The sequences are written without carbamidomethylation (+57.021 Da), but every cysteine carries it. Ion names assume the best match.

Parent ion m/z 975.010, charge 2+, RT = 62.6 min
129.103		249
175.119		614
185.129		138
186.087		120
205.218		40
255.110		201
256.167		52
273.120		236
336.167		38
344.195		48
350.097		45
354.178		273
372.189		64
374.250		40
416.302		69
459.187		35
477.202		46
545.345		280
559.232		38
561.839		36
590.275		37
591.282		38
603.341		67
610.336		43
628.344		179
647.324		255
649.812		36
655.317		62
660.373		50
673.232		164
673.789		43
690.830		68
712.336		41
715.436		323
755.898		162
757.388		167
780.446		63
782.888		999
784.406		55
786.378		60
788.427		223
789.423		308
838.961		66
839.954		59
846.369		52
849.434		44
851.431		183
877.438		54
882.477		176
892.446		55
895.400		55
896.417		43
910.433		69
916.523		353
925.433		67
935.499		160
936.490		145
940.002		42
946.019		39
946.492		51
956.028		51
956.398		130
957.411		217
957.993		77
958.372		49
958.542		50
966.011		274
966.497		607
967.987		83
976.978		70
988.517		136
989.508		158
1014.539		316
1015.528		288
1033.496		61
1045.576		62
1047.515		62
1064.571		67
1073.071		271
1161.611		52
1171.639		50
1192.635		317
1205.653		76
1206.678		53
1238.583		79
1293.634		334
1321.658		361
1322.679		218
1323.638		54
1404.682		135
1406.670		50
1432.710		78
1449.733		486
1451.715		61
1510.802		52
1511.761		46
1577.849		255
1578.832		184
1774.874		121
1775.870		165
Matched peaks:
y1+ +R: 175.119
y3+ +LK: 416.302
y4+ +E: 545.345
y5+ +D: 660.373
y6+ +Q: 788.427
y7+ +K: 916.523
y8+ +E: 1045.576
y9+ +F: 1192.635
y10+ +E: 1321.658
y11+ +Q: 1449.733
y12+ +K: 1577.849
y12++: 789.423
y13++ +V: 838.961
y14++ +S: 882.477
b2+ +AN: 186.087
b3+ +S: 273.120
b4+ +V: 372.189
b6+ +KQ: 628.344
b7+ +E: 757.388
b9+ +FE: 1033.496
b10+ +K: 1161.611
b12+ +QD: 1404.682
b15+ +ELK: 1774.874
y11-NH3+: 1432.710
b3-H2O+: 255.110
b4-H2O+: 354.178
b6-H2O+: 610.336
a4+: 344.195
parent-H2O++: 966.011
parent-NH3++: 966.497
b15+ isotope: 1775.870
Best candidate: ANSVKQEFEKQDELKR
How sure: 99%
Share of listed intensity explained: 46%; From protein: Cullin-associated NEDD8-dissociated protein 1 (CAND1, Q86VP6); Species: Homo sapiens; Neutral mass: 1948.005 Da

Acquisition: Source species: Homo sapiens. The sample: strain: HCC1937; material: cells; extract: HLA class I bound peptides (immunoprecipitation); method: Q Exactive. Fragmented using HCD.